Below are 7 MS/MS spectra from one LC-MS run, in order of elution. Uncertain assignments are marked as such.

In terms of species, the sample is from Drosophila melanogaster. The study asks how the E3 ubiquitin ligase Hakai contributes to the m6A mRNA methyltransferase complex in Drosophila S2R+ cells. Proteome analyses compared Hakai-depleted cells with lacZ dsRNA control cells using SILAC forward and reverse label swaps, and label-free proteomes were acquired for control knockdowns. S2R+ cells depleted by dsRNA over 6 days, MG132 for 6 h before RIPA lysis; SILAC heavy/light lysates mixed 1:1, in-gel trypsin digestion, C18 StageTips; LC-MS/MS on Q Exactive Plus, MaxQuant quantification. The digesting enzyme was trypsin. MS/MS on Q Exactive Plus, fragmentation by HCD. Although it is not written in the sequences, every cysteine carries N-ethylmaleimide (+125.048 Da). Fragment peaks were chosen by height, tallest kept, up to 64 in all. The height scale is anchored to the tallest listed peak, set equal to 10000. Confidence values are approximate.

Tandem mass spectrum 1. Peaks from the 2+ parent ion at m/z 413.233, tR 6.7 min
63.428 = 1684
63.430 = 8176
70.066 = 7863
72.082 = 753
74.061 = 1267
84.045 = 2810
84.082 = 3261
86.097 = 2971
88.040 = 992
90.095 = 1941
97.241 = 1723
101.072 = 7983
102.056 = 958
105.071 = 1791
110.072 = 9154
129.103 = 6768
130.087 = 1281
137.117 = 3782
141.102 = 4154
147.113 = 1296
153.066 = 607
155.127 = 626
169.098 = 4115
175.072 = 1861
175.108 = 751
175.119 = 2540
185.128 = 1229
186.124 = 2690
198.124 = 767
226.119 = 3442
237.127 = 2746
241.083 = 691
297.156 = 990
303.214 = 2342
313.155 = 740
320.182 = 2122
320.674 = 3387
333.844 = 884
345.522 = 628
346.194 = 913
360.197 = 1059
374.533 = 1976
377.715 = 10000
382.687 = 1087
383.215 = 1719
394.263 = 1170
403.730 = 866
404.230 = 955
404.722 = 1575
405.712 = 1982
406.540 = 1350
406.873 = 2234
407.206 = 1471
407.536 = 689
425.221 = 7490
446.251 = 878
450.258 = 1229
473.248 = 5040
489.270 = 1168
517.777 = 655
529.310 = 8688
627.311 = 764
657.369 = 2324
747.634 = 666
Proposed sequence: APQPEKR
Chance of being right: 65%
Annotation:
63.428 = 1684 [n/a]
63.430 = 8176 [n/a]
70.066 = 7863 [Imm-P]
72.082 = 753 [n/a]
74.061 = 1267 [n/a]
84.045 = 2810 [Imm-E-H2O]
84.082 = 3261 [Imm-K-NH3]
86.097 = 2971 [n/a]
88.040 = 992 [n/a]
90.095 = 1941 [n/a]
97.241 = 1723 [n/a]
101.072 = 7983 [Imm-Q]
102.056 = 958 [Imm-E]
105.071 = 1791 [n/a]
110.072 = 9154 [n/a]
129.103 = 6768 [n/a]
130.087 = 1281 [n/a]
137.117 = 3782 [n/a]
141.102 = 4154 [a2]
147.113 = 1296 [n/a]
153.066 = 607 [n/a]
155.127 = 626 [n/a]
169.098 = 4115 [b2]
175.072 = 1861 [n/a]
175.108 = 751 [n/a]
175.119 = 2540 [y1]
185.128 = 1229 [n/a]
186.124 = 2690 [n/a]
198.124 = 767 [n/a]
226.119 = 3442 [n/a]
237.127 = 2746 [n/a]
241.083 = 691 [n/a]
297.156 = 990 [b3]
303.214 = 2342 [y2]
313.155 = 740 [n/a]
320.182 = 2122 [y5-H2O++]
320.674 = 3387 [y5-NH3++]
333.844 = 884 [n/a]
345.522 = 628 [n/a]
346.194 = 913 [n/a]
360.197 = 1059 [n/a]
374.533 = 1976 [n/a]
377.715 = 10000 [y6++]
382.687 = 1087 [n/a]
383.215 = 1719 [n/a]
394.263 = 1170 [n/a]
403.730 = 866 [n/a]
404.230 = 955 [p-H2O++]
404.722 = 1575 [p-NH3++]
405.712 = 1982 [n/a]
406.540 = 1350 [n/a]
406.873 = 2234 [n/a]
407.206 = 1471 [n/a]
407.536 = 689 [n/a]
425.221 = 7490 [n/a]
446.251 = 878 [n/a]
450.258 = 1229 [n/a]
473.248 = 5040 [n/a]
489.270 = 1168 [n/a]
517.777 = 655 [n/a]
529.310 = 8688 [y4]
627.311 = 764 [n/a]
657.369 = 2324 [y5]
747.634 = 666 [n/a]

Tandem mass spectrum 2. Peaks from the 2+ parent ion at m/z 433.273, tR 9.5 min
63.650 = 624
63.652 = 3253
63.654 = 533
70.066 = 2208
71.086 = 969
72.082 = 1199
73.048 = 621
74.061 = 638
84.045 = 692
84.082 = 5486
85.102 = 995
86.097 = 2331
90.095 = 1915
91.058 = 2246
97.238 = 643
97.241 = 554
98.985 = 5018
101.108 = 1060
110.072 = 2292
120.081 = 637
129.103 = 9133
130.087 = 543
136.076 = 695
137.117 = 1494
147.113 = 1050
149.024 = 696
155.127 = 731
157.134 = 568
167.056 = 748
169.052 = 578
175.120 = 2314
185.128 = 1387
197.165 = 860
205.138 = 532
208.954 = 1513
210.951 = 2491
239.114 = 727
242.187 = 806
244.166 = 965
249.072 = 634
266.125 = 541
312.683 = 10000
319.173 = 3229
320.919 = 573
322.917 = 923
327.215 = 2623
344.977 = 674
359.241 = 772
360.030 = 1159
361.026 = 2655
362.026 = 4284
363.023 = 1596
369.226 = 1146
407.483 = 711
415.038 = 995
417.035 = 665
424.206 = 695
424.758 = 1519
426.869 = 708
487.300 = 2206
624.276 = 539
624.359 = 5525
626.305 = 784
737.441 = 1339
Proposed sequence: KIHQLAR
Chance of being right: 85%
PTMs: none; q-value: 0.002
Annotation:
63.650 = 624 [n/a]
63.652 = 3253 [n/a]
63.654 = 533 [n/a]
70.066 = 2208 [n/a]
71.086 = 969 [n/a]
72.082 = 1199 [n/a]
73.048 = 621 [n/a]
74.061 = 638 [n/a]
84.045 = 692 [Imm-Q-NH3]
84.082 = 5486 [Imm-K-NH3]
85.102 = 995 [n/a]
86.097 = 2331 [Imm-L/I]
90.095 = 1915 [n/a]
91.058 = 2246 [n/a]
97.238 = 643 [n/a]
97.241 = 554 [n/a]
98.985 = 5018 [n/a]
101.108 = 1060 [a1]
110.072 = 2292 [Imm-H]
120.081 = 637 [n/a]
129.103 = 9133 [n/a]
130.087 = 543 [n/a]
136.076 = 695 [n/a]
137.117 = 1494 [n/a]
147.113 = 1050 [n/a]
149.024 = 696 [n/a]
155.127 = 731 [n/a]
157.134 = 568 [n/a]
167.056 = 748 [n/a]
169.052 = 578 [n/a]
175.120 = 2314 [y1]
185.128 = 1387 [n/a]
197.165 = 860 [n/a]
205.138 = 532 [n/a]
208.954 = 1513 [n/a]
210.951 = 2491 [n/a]
239.114 = 727 [n/a]
242.187 = 806 [b2]
244.166 = 965 [n/a]
249.072 = 634 [n/a]
266.125 = 541 [n/a]
312.683 = 10000 [y5++]
319.173 = 3229 [n/a]
320.919 = 573 [n/a]
322.917 = 923 [n/a]
327.215 = 2623 [n/a]
344.977 = 674 [n/a]
359.241 = 772 [y3]
360.030 = 1159 [n/a]
361.026 = 2655 [n/a]
362.026 = 4284 [n/a]
363.023 = 1596 [n/a]
369.226 = 1146 [y6++]
407.483 = 711 [n/a]
415.038 = 995 [n/a]
417.035 = 665 [n/a]
424.206 = 695 [n/a]
424.758 = 1519 [p-NH3++]
426.869 = 708 [n/a]
487.300 = 2206 [y4]
624.276 = 539 [n/a]
624.359 = 5525 [y5]
626.305 = 784 [n/a]
737.441 = 1339 [y6]

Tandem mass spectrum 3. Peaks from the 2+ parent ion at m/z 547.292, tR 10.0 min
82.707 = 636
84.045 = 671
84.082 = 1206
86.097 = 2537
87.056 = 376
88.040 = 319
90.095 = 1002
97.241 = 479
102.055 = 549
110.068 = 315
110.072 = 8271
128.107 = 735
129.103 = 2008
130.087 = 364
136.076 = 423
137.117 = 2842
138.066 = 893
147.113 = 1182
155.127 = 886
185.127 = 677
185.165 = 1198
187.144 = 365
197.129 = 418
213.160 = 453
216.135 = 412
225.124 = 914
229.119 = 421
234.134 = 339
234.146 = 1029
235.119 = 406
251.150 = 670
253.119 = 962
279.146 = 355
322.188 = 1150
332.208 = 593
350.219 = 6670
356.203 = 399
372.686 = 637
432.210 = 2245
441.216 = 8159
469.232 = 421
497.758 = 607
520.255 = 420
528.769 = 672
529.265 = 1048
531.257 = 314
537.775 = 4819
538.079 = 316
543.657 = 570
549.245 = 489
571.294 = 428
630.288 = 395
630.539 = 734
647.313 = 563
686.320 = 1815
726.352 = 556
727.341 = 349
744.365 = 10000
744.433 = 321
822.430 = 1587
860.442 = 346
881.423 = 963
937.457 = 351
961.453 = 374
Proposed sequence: VLHPNNGGASK
Chance of being right: 95%
PTMs: none; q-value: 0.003
Annotation:
82.707 = 636 [n/a]
84.045 = 671 [n/a]
84.082 = 1206 [Imm-K-NH3]
86.097 = 2537 [Imm-L/I]
87.056 = 376 [Imm-N]
88.040 = 319 [n/a]
90.095 = 1002 [n/a]
97.241 = 479 [n/a]
102.055 = 549 [n/a]
110.068 = 315 [n/a]
110.072 = 8271 [Imm-H]
128.107 = 735 [n/a]
129.103 = 2008 [y1-H2O]
130.087 = 364 [y1-NH3]
136.076 = 423 [n/a]
137.117 = 2842 [n/a]
138.066 = 893 [n/a]
147.113 = 1182 [y1]
155.127 = 886 [n/a]
185.127 = 677 [n/a]
185.165 = 1198 [a2]
187.144 = 365 [n/a]
197.129 = 418 [n/a]
213.160 = 453 [b2]
216.135 = 412 [y2-H2O]
225.124 = 914 [n/a]
229.119 = 421 [n/a]
234.134 = 339 [n/a]
234.146 = 1029 [y2]
235.119 = 406 [int. HP]
251.150 = 670 [int. LH]
253.119 = 962 [n/a]
279.146 = 355 [n/a]
322.188 = 1150 [n/a]
332.208 = 593 [b3-H2O]
350.219 = 6670 [b3]
356.203 = 399 [n/a]
372.686 = 637 [y8++]
432.210 = 2245 [y9-H2O++]
441.216 = 8159 [y9++]
469.232 = 421 [n/a]
497.758 = 607 [y10++]
520.255 = 420 [n/a]
528.769 = 672 [n/a]
529.265 = 1048 [n/a]
531.257 = 314 [n/a]
537.775 = 4819 [n/a]
538.079 = 316 [n/a]
543.657 = 570 [n/a]
549.245 = 489 [n/a]
571.294 = 428 [n/a]
630.288 = 395 [y7-NH3]
630.539 = 734 [n/a]
647.313 = 563 [y7]
686.320 = 1815 [n/a]
726.352 = 556 [y8-H2O]
727.341 = 349 [y8-NH3]
744.365 = 10000 [y8]
744.433 = 321 [n/a]
822.430 = 1587 [n/a]
860.442 = 346 [b9]
881.423 = 963 [y9]
937.457 = 351 [n/a]
961.453 = 374 [n/a]

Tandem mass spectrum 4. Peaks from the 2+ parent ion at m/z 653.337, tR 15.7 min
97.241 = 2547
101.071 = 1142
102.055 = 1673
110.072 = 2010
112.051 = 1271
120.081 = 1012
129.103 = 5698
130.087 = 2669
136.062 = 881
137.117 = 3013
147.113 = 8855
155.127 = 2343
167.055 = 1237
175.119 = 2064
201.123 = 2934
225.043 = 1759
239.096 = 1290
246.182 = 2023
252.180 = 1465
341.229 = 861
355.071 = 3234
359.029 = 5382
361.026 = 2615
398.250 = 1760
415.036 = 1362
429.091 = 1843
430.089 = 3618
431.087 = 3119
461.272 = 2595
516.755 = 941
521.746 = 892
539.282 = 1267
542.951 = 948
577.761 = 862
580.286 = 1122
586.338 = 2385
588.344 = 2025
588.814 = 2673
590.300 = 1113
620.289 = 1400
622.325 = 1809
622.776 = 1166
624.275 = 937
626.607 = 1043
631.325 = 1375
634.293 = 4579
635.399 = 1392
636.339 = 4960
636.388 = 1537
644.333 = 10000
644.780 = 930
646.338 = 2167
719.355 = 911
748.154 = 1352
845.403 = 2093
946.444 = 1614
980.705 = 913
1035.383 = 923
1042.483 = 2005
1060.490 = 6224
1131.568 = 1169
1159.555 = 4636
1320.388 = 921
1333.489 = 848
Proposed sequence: EVTTREETNVK
Chance of being right: 90%
PTMs: none; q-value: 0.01
Annotation:
97.241 = 2547 [n/a]
101.071 = 1142 [n/a]
102.055 = 1673 [a1]
110.072 = 2010 [n/a]
112.051 = 1271 [n/a]
120.081 = 1012 [n/a]
129.103 = 5698 [y1-H2O]
130.087 = 2669 [y1-NH3]
136.062 = 881 [n/a]
137.117 = 3013 [n/a]
147.113 = 8855 [y1]
155.127 = 2343 [n/a]
167.055 = 1237 [n/a]
175.119 = 2064 [n/a]
201.123 = 2934 [a2]
225.043 = 1759 [n/a]
239.096 = 1290 [n/a]
246.182 = 2023 [y2]
252.180 = 1465 [n/a]
341.229 = 861 [n/a]
355.071 = 3234 [n/a]
359.029 = 5382 [n/a]
361.026 = 2615 [n/a]
398.250 = 1760 [n/a]
415.036 = 1362 [n/a]
429.091 = 1843 [n/a]
430.089 = 3618 [n/a]
431.087 = 3119 [n/a]
461.272 = 2595 [y4]
516.755 = 941 [n/a]
521.746 = 892 [b9-H2O++]
539.282 = 1267 [y9++]
542.951 = 948 [n/a]
577.761 = 862 [n/a]
580.286 = 1122 [b10++]
586.338 = 2385 [n/a]
588.344 = 2025 [n/a]
588.814 = 2673 [y10++]
590.300 = 1113 [n/a]
620.289 = 1400 [n/a]
622.325 = 1809 [n/a]
622.776 = 1166 [n/a]
624.275 = 937 [n/a]
626.607 = 1043 [n/a]
631.325 = 1375 [n/a]
634.293 = 4579 [n/a]
635.399 = 1392 [n/a]
636.339 = 4960 [n/a]
636.388 = 1537 [n/a]
644.333 = 10000 [p-H2O++]
644.780 = 930 [n/a]
646.338 = 2167 [n/a]
719.355 = 911 [y6]
748.154 = 1352 [n/a]
845.403 = 2093 [b7]
946.444 = 1614 [b8]
980.705 = 913 [n/a]
1035.383 = 923 [n/a]
1042.483 = 2005 [b9-H2O]
1060.490 = 6224 [b9]
1131.568 = 1169 [a10]
1159.555 = 4636 [b10]
1320.388 = 921 [n/a]
1333.489 = 848 [n/a]

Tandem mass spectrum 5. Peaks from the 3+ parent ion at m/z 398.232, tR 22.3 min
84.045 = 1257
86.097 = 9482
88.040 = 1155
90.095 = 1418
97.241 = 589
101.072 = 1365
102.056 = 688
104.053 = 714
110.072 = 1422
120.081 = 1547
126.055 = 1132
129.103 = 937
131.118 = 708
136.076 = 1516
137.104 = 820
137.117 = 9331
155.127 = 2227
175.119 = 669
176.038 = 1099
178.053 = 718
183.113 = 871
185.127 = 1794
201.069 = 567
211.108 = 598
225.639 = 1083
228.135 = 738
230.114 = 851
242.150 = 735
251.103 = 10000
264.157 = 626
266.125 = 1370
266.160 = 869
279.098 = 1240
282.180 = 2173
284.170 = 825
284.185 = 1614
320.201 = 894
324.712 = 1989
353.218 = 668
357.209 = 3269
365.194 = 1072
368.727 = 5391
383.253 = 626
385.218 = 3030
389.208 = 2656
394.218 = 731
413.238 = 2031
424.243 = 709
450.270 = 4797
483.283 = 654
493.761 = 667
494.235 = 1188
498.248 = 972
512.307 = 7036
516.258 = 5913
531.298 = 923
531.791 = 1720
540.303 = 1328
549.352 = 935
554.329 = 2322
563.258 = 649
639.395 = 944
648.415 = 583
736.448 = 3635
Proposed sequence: LNTQPPAKPAR
Chance of being right: 75%
Annotation:
84.045 = 1257 [Imm-Q-NH3]
86.097 = 9482 [Imm-L/I]
88.040 = 1155 [n/a]
90.095 = 1418 [n/a]
97.241 = 589 [n/a]
101.072 = 1365 [Imm-Q]
102.056 = 688 [n/a]
104.053 = 714 [n/a]
110.072 = 1422 [n/a]
120.081 = 1547 [n/a]
126.055 = 1132 [n/a]
129.103 = 937 [n/a]
131.118 = 708 [n/a]
136.076 = 1516 [n/a]
137.104 = 820 [n/a]
137.117 = 9331 [n/a]
155.127 = 2227 [n/a]
175.119 = 669 [y1]
176.038 = 1099 [n/a]
178.053 = 718 [n/a]
183.113 = 871 [n/a]
185.127 = 1794 [n/a]
201.069 = 567 [n/a]
211.108 = 598 [b2-NH3]
225.639 = 1083 [n/a]
228.135 = 738 [b2]
230.114 = 851 [n/a]
242.150 = 735 [n/a]
251.103 = 10000 [n/a]
264.157 = 626 [n/a]
266.125 = 1370 [n/a]
266.160 = 869 [n/a]
279.098 = 1240 [n/a]
282.180 = 2173 [n/a]
284.170 = 825 [n/a]
284.185 = 1614 [n/a]
320.201 = 894 [y6++]
324.712 = 1989 [n/a]
353.218 = 668 [n/a]
357.209 = 3269 [n/a]
365.194 = 1072 [n/a]
368.727 = 5391 [y7++]
383.253 = 626 [n/a]
385.218 = 3030 [n/a]
389.208 = 2656 [n/a]
394.218 = 731 [n/a]
413.238 = 2031 [n/a]
424.243 = 709 [y8-NH3++]
450.270 = 4797 [n/a]
483.283 = 654 [y9++]
493.761 = 667 [n/a]
494.235 = 1188 [n/a]
498.248 = 972 [n/a]
512.307 = 7036 [n/a]
516.258 = 5913 [n/a]
531.298 = 923 [y10-H2O++]
531.791 = 1720 [y10-NH3++]
540.303 = 1328 [y10++]
549.352 = 935 [n/a]
554.329 = 2322 [n/a]
563.258 = 649 [n/a]
639.395 = 944 [y6]
648.415 = 583 [n/a]
736.448 = 3635 [y7]

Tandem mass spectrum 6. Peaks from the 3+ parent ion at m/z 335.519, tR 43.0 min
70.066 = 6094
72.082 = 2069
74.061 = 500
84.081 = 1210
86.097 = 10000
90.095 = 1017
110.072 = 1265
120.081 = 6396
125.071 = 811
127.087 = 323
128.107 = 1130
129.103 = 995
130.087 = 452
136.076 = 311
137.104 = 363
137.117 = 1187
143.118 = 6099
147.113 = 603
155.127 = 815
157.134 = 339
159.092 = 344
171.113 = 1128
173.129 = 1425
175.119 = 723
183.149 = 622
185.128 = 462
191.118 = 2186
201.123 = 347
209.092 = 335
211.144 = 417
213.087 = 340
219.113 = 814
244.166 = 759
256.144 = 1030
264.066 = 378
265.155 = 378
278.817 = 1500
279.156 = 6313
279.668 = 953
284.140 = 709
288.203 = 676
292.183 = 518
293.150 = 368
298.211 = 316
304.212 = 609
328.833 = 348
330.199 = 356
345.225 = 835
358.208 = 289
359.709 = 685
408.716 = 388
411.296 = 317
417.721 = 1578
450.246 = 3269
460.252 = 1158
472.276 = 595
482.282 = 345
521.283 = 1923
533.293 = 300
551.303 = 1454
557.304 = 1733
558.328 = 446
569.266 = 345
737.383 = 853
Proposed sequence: no confident match

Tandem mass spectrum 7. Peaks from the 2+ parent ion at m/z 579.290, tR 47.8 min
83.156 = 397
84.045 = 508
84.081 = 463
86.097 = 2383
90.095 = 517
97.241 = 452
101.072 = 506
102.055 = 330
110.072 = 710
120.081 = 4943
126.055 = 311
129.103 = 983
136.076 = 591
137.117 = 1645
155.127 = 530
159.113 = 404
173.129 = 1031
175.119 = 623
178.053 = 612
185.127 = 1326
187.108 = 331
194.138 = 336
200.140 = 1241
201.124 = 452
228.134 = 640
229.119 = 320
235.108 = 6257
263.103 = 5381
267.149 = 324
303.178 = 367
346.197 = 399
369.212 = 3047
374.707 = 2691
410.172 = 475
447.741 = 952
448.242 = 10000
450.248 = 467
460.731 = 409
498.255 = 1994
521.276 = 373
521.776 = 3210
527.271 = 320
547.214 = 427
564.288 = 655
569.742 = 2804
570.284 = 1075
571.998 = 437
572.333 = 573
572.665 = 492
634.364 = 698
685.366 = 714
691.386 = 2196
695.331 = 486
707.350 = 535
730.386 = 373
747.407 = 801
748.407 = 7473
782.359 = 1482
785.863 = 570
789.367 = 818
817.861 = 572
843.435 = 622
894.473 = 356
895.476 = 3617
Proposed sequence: not identified